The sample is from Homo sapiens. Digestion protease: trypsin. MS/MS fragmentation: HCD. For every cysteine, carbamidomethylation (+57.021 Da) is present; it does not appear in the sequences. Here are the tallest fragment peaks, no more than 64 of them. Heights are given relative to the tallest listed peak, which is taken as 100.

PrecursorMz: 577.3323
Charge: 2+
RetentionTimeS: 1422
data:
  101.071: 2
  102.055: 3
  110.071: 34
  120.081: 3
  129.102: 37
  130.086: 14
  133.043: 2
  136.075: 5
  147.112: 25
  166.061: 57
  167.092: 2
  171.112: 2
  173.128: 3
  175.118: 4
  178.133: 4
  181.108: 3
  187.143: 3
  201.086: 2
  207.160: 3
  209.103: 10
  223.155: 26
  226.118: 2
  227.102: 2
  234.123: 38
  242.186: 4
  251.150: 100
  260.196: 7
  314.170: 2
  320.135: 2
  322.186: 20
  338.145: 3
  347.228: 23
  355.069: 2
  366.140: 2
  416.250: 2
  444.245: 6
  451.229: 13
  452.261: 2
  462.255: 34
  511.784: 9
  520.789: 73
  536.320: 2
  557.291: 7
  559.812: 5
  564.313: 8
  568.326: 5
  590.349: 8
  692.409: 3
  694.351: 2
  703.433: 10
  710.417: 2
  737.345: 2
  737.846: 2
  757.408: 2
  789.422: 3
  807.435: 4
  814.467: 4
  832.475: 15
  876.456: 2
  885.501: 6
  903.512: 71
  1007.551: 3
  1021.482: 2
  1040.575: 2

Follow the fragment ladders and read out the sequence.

The precursor's neutral mass is 1152.650 Da, given m/z 577.3323 and charge 2+.

For the y series, read from the C-terminus and start from water plus a proton (19.018):
y1 147.112: +128.094 = K
y2 260.196: +113.084 = L/I
y3 347.228: +87.032 = S
y4 462.255: +115.027 = possibly D
y5 590.349: +128.094 = K
y6 703.433: +113.084 = L/I
y7 832.475: +129.042 = E
y8 903.512: +71.037 = A
y9 1040.575: +137.063 = H
Final y -> MH+: 113.08 = L/I

b ions: N-terminus first, starting mass one proton (1.007):
b2 251.150: +250.143 = a gap, perhaps H + L/I
b3 322.186: +71.036 = A
b4 451.229: +129.043 = E
b5 564.313: +113.084 = L/I
b6 692.409: +128.096 = K
b7 807.435: +115.026 = possibly D
b9 1007.551: +200.116 = a gap, perhaps L/I + S, or T + V
From the last b ion to the whole peptide (MH+, less water): 128.10 = K

Combined: LHAELK{115.026}SLK. These steps give only the mass of each gap. Each L may be isoleucine.

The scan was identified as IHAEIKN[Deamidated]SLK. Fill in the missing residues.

115.026 Da is N[Deamidated], whose residues add up to 115.027.
Its calculated mass is 1152.650 Da, and the precursor gives 1152.650.

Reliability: confident
Ions assigned:
* 251.150 = b2
* 520.789 = y9²⁺
* 903.512 = y8
* 129.102 = y1-H2O
* 110.071 = immonium H
* 462.255 = y4
* 223.155 = a2
* 147.112 = y1
* 347.228 = y3
* 322.186 = b3
* 832.475 = y7
* 130.086 = y1-NH3
* 451.229 = b4
* 209.103 = internal HA
* 703.433 = y6
* 511.784 = y9-H2O²⁺
* 590.349 = y5
* 564.313 = b5
* 260.196 = y2
* 885.501 = y8-H2O
* 444.245 = y4-H2O
* 568.326 = p-H2O²⁺
* 242.186 = y2-H2O
* 814.467 = y7-H2O
* 807.435 = b7
* 1007.551 = b9
* 789.422 = b7-H2O
* 181.108 = internal HA-CO
* 338.145 = internal HAE
* 692.409 = b6
* 102.055 = immonium E
* 314.170 = internal AEI
* 876.456 = b8-H2O
* 320.135 = internal HAE-H2O
* 1040.575 = y9
* 452.261 = y8²⁺
* 536.320 = a5
* 201.086 = internal AE